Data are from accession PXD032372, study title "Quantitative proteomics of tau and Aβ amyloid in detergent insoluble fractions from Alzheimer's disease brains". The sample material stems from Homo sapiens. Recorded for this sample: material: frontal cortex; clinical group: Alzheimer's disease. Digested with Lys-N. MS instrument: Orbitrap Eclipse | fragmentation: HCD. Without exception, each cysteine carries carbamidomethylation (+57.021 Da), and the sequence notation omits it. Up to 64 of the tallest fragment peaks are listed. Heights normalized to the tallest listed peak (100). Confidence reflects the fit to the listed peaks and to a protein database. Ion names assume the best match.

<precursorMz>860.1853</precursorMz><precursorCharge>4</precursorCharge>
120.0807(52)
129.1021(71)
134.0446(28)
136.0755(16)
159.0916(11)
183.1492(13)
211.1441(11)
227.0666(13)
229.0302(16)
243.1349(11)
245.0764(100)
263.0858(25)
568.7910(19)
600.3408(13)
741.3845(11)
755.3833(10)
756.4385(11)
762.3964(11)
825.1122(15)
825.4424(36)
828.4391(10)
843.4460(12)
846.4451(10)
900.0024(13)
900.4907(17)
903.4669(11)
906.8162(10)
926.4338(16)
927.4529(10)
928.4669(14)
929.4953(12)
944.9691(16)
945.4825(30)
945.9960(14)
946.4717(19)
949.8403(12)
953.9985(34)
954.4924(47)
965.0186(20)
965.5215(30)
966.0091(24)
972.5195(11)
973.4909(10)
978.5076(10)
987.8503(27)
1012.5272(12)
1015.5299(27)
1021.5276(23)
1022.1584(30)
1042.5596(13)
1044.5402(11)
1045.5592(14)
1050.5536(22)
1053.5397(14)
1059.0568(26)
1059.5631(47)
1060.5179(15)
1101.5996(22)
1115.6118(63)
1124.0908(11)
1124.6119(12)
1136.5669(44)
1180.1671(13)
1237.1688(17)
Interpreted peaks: y1 +D at 134.0446 | y2 +E at 263.0858 | b8 at 972.5195 | b14 2+ at 903.4669 | b15 2+ +T at 953.9985 | b17 2+ +PI at 1059.0568 | b18 2+ +I at 1115.6118 | b20 2+ +KD at 1237.1688 | b20 3+ at 825.1122 | b24 3+ at 987.8503 | b25 3+ +T at 1021.5276 | y2-H2O at 245.0764 | b8-H2O at 954.4924 | b15-H2O 2+ at 944.9691 | b15-NH3 2+ at 945.4825 | b17-NH3 2+ at 1050.5536 | imm. Y at 136.0755 | imm. W at 159.0916 | b20 3+ isotope at 825.4424 | b17 2+ isotope at 1059.5631
Proposed sequence: KERISEQTYQLSRWTPIIKDIMEDTIED, fairly high, 90%
Mods: none; Theoretical neutral mass: 3436.7184 Da; Mass error: -1.8 ppm; Bonds covered: 10 of 27; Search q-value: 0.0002; Source protein: Syntaxin-binding protein 1 (STXBP1, P61764); Organism: Homo sapiens